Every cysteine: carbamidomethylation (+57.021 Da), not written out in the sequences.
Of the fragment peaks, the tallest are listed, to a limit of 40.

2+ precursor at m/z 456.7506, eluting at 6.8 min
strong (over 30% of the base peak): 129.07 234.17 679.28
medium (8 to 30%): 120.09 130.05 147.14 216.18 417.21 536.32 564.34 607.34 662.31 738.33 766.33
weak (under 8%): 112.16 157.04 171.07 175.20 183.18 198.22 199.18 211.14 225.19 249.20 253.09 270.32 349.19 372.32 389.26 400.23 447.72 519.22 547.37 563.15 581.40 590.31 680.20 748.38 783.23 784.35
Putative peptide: RLFFDSK - near certain, 99%
Modified residues: none
Monoisotopic mass: 911.4865 Da
Precursor mass error: +0.2 ppm
Explained intensity: 77%
Bonds covered: 5 of 6
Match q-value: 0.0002
Order taken from the database: R1-L2
Peak annotations: immonium F at 120.09, a1+ at 129.07, y1+ at 147.14, y2-H2O+ at 216.18, y2+ at 234.17, b2-NH3+ at 253.09, b2+ at 270.32, y3+ at 349.19, a3+ at 389.26, b3-NH3+ at 400.23, b3+ at 417.21, precursor-H2O++ at 447.72, a4+ at 536.32, b4-NH3+ at 547.37, b4+ at 564.34, b5-NH3+ at 662.31, b5+ at 679.28, b5+ isotope at 680.20, y6-H2O+ or a6+ at 738.33, b6-H2O+ at 748.38, b6+ at 766.33

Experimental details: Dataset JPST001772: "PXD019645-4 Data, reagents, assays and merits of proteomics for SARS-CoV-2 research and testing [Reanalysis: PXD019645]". The peptides come from proteins digested with trypsin. The instrument was Orbitrap Fusion Lumos. Fragment tolerance: 0.5 m/z.